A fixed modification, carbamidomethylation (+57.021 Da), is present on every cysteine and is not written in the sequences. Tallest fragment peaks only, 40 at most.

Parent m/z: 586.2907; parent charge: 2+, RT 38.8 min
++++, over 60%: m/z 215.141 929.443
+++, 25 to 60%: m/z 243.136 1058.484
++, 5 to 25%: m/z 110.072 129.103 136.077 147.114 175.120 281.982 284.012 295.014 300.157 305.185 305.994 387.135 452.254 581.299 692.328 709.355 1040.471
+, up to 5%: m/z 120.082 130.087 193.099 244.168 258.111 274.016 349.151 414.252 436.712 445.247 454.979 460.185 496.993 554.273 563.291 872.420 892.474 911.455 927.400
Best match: IEGYQEFSAK
ID confidence: high
PTMs: none | Chemical formula: C53H78N12O18 | Protein match: AT-rich interactive domain-containing protein 5B (ARID5B, Q14865) | Location: 497-506 | Species: Homo sapiens | Order not fixed by the main ion series: S8-A9
Labelled peaks: [(120.082, "imm. F"), (129.103, "y(1)-H2O"), (130.087, "y(1)-NH3"), (136.077, "imm. Y"), (147.114, "y(1)"), (215.141, "a(2)"), (243.136, "b(2)"), (258.111, "internal-QE"), (300.157, "b(3)"), (305.185, "y(3)"), (349.151, "internal-GYQ"), (436.712, "y(7)(2+)"), (452.254, "y(4)"), (563.291, "y(5)-H2O"), (581.299, "y(5)"), (692.328, "y(6)-NH3"), (709.355, "y(6)"), (872.420, "y(7)"), (929.443, "y(8)"), (1040.471, "y(9)-H2O"), (1058.484, "y(9)")]

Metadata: Source organism: Homo sapiens. Protein digestion was performed with trypsin. Precursors were fragmented using HCD.